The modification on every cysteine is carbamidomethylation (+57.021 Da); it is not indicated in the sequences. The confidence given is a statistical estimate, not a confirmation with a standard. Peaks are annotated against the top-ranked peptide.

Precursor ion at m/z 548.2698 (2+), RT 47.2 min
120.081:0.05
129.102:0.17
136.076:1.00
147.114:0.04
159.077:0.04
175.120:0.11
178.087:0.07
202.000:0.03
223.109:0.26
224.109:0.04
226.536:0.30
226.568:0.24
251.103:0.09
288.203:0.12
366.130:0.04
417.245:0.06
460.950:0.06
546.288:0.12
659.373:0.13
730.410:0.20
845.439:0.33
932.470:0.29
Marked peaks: {"y(1) +R": 175.120, "y(2) +L": 288.203, "y(3) +E": 417.245, "y(4) +E": 546.288, "y(5) +L": 659.373, "y(6) +A": 730.410, "y(7) +D": 845.439, "y(8) +S": 932.470, "b(2) +YS": 251.103, "b(3) +D": 366.130, "a(2)": 223.109, "imm Y": 136.076}
Possible peptides:
#1 YSDALEELR (0.99)
Formula: C47H74N12O18
Mass error: +0.6 ppm
Share of listed intensity explained: 72%
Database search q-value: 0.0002
Protein match: Sulfide:quinone oxidoreductase, mitochondrial (FOMPIDRAFT_148205, S8ESX1)
Location: 241-249
Residues whose order the peaks leave open: none

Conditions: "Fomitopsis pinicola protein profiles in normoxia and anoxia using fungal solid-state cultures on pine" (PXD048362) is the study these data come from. Sample species: Fomitopsis pinicola. Proteolysis: trypsin. Acquisition instrument: Orbitrap Exploris 480.